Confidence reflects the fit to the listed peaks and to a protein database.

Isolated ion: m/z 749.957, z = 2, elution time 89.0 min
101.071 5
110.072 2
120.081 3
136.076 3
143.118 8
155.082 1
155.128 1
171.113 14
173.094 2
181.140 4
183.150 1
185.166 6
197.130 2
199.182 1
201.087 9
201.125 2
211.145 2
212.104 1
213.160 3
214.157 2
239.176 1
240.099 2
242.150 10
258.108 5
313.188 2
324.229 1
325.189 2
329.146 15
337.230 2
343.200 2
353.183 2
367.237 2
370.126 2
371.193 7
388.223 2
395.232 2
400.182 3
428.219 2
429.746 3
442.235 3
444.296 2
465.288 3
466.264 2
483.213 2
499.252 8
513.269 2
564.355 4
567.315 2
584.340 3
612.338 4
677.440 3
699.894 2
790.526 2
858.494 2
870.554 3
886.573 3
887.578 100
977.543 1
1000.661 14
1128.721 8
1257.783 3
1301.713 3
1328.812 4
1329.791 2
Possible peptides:
  AVAEQIPLLVQGVR[Label:13C(6)] (confidence 0.99)
Theoretical neutral mass: 1497.8974 Da
Explained intensity: 80%
Cleavages seen: 11 of 13
Organism: Homo sapiens
Fragment assignments: y1 at 181.14, y3 at 337.23, y4 at 465.29, y5 at 564.36, y6 at 677.44, y7 at 790.53, y8 at 887.58, y8^2 at 444.30, y9 at 1000.66, y10 at 1128.72, y12 at 1328.81, b2 at 171.11, b3 at 242.15, b4 at 371.19, b5 at 499.25, b6 at 612.34, y8-17 at 870.55, b4-18 at 353.18, a2 at 143.12, a3 at 214.16, a4 at 343.20, a6 at 584.34, int. AE-28 at 173.09, int. IP-28 at 183.15, int. LV-28 at 185.17, int. AE at 201.09, int. IP at 211.15, int. LV at 213.16, int. EQ-18 at 240.10, int. EQ at 258.11, int. IPL at 324.23, int. AEQ at 329.15, Q immonium at 101.07

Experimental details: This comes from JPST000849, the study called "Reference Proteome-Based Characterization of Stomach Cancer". The sample material stems from Homo sapiens. Sample conditions: strain: SNU-1; material: cells; health: stomach cancer; fraction: fraction 7. Proteins were digested with trypsin. Fragmentation: HCD; instrument: Q Exactive.